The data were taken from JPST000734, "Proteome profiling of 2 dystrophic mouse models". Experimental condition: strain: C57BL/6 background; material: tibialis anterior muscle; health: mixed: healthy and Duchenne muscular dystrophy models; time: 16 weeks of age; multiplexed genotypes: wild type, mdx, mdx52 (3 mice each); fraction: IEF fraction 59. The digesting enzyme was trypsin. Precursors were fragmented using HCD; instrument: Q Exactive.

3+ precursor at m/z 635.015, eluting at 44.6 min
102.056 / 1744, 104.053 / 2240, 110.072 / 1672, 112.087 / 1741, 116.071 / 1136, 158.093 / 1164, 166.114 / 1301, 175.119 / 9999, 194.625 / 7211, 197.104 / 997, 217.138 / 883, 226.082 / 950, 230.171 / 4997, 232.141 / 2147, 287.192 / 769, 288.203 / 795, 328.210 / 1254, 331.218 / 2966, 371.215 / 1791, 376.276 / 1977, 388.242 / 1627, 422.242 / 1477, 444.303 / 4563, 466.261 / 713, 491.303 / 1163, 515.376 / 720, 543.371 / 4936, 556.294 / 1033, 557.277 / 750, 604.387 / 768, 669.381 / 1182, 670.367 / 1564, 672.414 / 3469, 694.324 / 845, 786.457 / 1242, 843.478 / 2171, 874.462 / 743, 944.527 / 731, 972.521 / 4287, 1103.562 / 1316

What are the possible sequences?
[+229.1629]-TLVENGEMILADGRR [99%]

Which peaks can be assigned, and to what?
175.119 -> y1 | 166.114 -> y2++ | 388.242 -> y3 | 194.625 -> y3++ | 466.261 -> y8++ | 331.218 -> b1 | 444.303 -> b2 | 543.371 -> b3 | 672.414 -> b4 | 786.457 -> b5 | 843.478 -> b6 | 972.521 -> b7 | 1103.562 -> b8 | 158.093 -> y1-NH3 | 371.215 -> y3-NH3 | 556.294 -> y5-H2O | 557.277 -> y5-NH3 | 669.381 -> y6-H2O | 670.367 -> y6-NH3 | 515.376 -> a3 | 944.527 -> a7 | 102.056 -> imm. E | 104.053 -> imm. M | 112.087 -> imm. R-NH3 | 230.171 -> intact tag

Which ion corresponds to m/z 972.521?
The signal at m/z 972.521 is annotated b7: the first 7 residues (TLVENGE), charge 1+.

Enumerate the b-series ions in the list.
b1, b2, b3, b4, b5, b6, b7 and b8.

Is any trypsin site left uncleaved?
1, namely after R14.

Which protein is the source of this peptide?
von Willebrand factor A domain-containing protein 8 (Vwa8, Q8CC88), residues 861 to 875.